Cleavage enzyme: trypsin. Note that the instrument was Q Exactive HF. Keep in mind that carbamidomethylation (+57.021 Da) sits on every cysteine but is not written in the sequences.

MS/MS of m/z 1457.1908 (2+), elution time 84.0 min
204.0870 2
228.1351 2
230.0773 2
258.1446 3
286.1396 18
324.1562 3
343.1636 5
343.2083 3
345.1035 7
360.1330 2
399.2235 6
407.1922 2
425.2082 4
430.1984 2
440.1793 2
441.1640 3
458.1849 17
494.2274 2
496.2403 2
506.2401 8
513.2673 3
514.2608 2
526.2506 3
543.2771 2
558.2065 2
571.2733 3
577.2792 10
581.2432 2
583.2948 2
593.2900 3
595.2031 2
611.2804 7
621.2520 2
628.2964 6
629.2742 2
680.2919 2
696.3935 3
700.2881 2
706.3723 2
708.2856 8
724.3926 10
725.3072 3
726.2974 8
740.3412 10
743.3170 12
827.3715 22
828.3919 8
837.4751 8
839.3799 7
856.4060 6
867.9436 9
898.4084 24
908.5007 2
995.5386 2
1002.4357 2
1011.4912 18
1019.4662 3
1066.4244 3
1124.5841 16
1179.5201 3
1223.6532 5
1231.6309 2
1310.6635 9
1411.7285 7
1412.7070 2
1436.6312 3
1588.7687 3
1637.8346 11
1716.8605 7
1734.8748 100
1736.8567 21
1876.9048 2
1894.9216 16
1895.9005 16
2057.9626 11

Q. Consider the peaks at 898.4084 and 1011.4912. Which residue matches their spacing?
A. Measured gap 113.0828 versus residue mass 113.0841: a match to leucine or isoleucine (L/I).

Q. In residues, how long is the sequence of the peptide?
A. Length: 26 residues.

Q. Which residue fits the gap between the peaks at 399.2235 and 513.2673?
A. The gap comes to 114.0438. The residue that fits is asparagine (N), residue mass 114.0429.

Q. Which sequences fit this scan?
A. DGILNDDIYCPPETSVLLASYACQAK
Match probability: 99%

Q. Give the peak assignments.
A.
mz,ion
228.1351,int. LN
230.0773,int. ND
258.1446,a3
286.1396,b3
324.1562,int. PPE
343.1636,int. LND
345.1035,int. NDD
360.1330,int. ACQ
399.2235,b4
496.2403,b5-NH3
506.2401,y4
513.2673,b5
577.2792,y5
628.2964,b6
706.3723,y13^2
725.3072,b7-H2O
726.2974,b7-NH3
740.3412,y6
743.3170,b7
827.3715,y7
839.3799,b8-NH3
856.4060,b8
867.9436,y16^2
898.4084,y8
1002.4357,b9-NH3
1011.4912,y9
1019.4662,b9
1124.5841,y10
1179.5201,b10
1223.6532,y11
1310.6635,y12
1411.7285,y13
1637.8346,y15
1716.8605,y16-H2O
1734.8748,y16
1876.9048,y17-H2O
1894.9216,y17
2057.9626,y18

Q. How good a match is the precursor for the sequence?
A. Calculation gives m/z 1457.1859, hence an error of +3.4 ppm.

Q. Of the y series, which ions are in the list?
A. y4, y5, y6, y7, y8, y9, y10, y11, y12, y13, y15, y16, y17 and y18.